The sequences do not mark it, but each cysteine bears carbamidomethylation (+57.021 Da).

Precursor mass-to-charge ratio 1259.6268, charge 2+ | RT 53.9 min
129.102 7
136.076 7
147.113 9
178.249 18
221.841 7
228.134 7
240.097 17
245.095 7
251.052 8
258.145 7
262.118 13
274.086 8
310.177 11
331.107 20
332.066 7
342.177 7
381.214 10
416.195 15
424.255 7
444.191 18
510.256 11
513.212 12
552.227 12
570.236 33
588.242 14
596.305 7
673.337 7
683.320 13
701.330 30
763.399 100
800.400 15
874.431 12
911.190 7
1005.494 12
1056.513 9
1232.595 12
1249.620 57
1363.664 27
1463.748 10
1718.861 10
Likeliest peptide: (ac)-ACGISGLVQQVNPFNQPGVEAYK 90%
Mods: acetylation on the N-terminus
Formula: C111H172N30O35S
Theoretical neutral mass: 2517.2322 Da
Explained intensity: 83%
Backbone bonds with an ion: 15 of 22
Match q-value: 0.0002
Identified fragments: 129.102 [y1-H2O+], 136.076 [imm(Y)], 147.113 [y1+], 228.134 [internal VQ], 258.145 [internal GIS], 262.118 [internal FN], 274.086 [b2+], 310.177 [y2+], 331.107 [b3+], 342.177 [internal QVN], 381.214 [y3+], 416.195 [a4+], 444.191 [b4+], 510.256 [y4+], 513.212 [b5-H2O+], 570.236 [b6-H2O+], 588.242 [b6+], 673.337 [y12-H2O++], 683.320 [b7-H2O+], 701.330 [b7+], 763.399 [y7+], 800.400 [b8+], 874.431 [y8-NH3+], 1005.494 [y9+], 1056.513 [b10+], 1232.595 [y11-NH3+], 1249.620 [y11+], 1363.664 [y12+], 1718.861 [y15+]

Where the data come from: Origin (species): Prevotella intermedia ATCC 25611 = DSM 20706. Experimental condition: strain: ATCC 25611. Digestion: trypsin. Mass spectrometer used: Orbitrap Fusion Lumos.